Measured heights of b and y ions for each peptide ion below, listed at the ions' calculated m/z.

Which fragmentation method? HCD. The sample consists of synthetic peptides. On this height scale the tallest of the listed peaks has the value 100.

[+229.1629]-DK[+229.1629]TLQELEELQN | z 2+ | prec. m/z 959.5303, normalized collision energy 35
m=133.06;h=1 y1
m=261.12;h=8 y2
m=345.20;h=19 b1
m=374.20;h=1 y3
m=587.35;h=100 b6++
m=643.89;h=49 b7++
m=702.46;h=4 b2
m=708.41;h=72 b8++
m=772.93;h=65 b9++
m=803.50;h=5 b3
m=829.47;h=11 b10++
m=893.50;h=4 b11++
m=916.59;h=5 b4
m=1044.65;h=6 b5
m=1173.69;h=9 b6
m=1286.77;h=4 b7
m=1415.81;h=5 b8
m=1544.86;h=4 b9

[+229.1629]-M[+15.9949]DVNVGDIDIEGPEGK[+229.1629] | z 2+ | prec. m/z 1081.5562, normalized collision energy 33
m=376.28;h=21 y1
m=377.21;h=5 b1
m=433.30;h=56 y2
m=492.23;h=18 b2
m=562.34;h=2 y3
m=591.30;h=6 b3
m=659.39;h=37 y4
m=705.34;h=13 b4
m=716.41;h=100 y5
m=804.41;h=7 b5
m=845.46;h=36 y6
m=861.43;h=2 b6
m=958.54;h=47 y7
m=976.46;h=9 b7
m=1073.57;h=24 y8
m=1089.54;h=3 b8
m=1186.65;h=27 y9
m=1204.57;h=9 b9
m=1301.68;h=7 y10
m=1317.66;h=2 b10
m=1358.70;h=28 y11
m=1446.70;h=3 b11
m=1457.77;h=10 y12
m=1571.81;h=9 y13
m=1670.88;h=7 y14
m=1785.91;h=3 y15

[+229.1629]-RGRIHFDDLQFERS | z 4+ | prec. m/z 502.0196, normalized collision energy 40
m=106.05;h=1 y1
m=262.15;h=10 y2
m=269.63;h=2 y4++
m=283.85;h=4 b5+++
m=300.20;h=2 b3++
m=332.87;h=3 b6+++
m=356.74;h=1 b4++
m=371.22;h=46 b7+++
m=386.27;h=1 b1
m=391.19;h=15 y3
m=409.56;h=100 b8+++
m=425.27;h=9 b5++
m=447.25;h=2 b9+++
m=498.81;h=2 b6++
m=538.26;h=41 y4
m=556.32;h=19 b7++
m=613.83;h=57 b8++
m=666.32;h=14 y5
m=670.38;h=6 b9++
m=734.40;h=1 b10++
m=779.40;h=2 y6
m=894.43;h=1 y7

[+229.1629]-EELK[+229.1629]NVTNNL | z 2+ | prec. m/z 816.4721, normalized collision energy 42
m=132.10;h=2 y1
m=246.14;h=8 y2
m=359.21;h=71 b1
m=488.26;h=100 b2
m=536.82;h=96 b5++
m=586.36;h=33 b6++
m=601.34;h=42 b3
m=636.88;h=16 b7++
m=693.90;h=23 b8++
m=750.92;h=9 b9++
m=958.60;h=6 b4
m=1031.60;h=4 y7
m=1072.64;h=15 b5
m=1144.69;h=4 y8
m=1171.71;h=3 b6

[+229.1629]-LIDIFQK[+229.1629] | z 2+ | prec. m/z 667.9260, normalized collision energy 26
m=343.25;h=43 b1
m=376.28;h=24 y1
m=456.34;h=30 b2
m=504.33;h=65 y2
m=571.37;h=100 b3
m=651.40;h=31 y3
m=684.45;h=34 b4
m=764.49;h=99 y4
m=831.52;h=12 b5
m=879.51;h=39 y5
m=959.58;h=13 b6
m=992.60;h=49 y6

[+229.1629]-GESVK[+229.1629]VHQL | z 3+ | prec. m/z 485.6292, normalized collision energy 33
m=132.10;h=3 y1
m=260.16;h=9 y2
m=397.22;h=10 y3
m=416.23;h=3 b2
m=480.30;h=90 b5++
m=496.29;h=1 y4
m=503.27;h=3 b3
m=529.83;h=100 b6++
m=598.36;h=77 b7++
m=602.33;h=2 b4
m=662.39;h=1 b8++

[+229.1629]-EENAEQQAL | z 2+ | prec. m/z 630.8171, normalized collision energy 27
m=132.10;h=9 y1
m=203.14;h=20 y2
m=331.20;h=11 y3
m=359.21;h=3 b1
m=459.26;h=3 y4
m=488.26;h=4 b2
m=602.30;h=20 b3
m=673.34;h=57 b4
m=802.38;h=100 b5
m=930.44;h=53 b6
m=1058.50;h=17 b7
m=1129.53;h=3 b8

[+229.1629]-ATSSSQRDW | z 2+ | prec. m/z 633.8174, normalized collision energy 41
m=205.10;h=30 y1
m=301.21;h=31 b1
m=320.12;h=23 y2
m=402.26;h=23 b2
m=474.26;h=35 b7++
m=489.29;h=81 b3
m=531.77;h=60 b8++
m=576.32;h=94 b4
m=604.28;h=16 y4
m=663.35;h=100 b5
m=691.32;h=19 y5
m=778.35;h=18 y6
m=791.41;h=62 b6
m=865.38;h=19 y7
m=966.43;h=46 y8

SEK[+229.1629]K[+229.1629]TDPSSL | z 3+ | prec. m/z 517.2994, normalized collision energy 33
m=132.10;h=11 y1
m=217.08;h=3 b2
m=219.13;h=17 y2
m=287.67;h=1 b3++
m=306.17;h=1 y3
m=403.22;h=9 y4
m=466.30;h=14 b4++
m=516.83;h=14 b5++
m=574.34;h=100 b3
m=622.87;h=3 b7++
m=666.38;h=28 b8++
m=709.90;h=14 b9++

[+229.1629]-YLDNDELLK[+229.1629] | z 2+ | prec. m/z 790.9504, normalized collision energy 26
m=376.28;h=33 y1
m=393.23;h=33 b1
m=621.34;h=100 b3
m=731.49;h=67 y4
m=850.41;h=67 b5
m=960.56;h=67 y6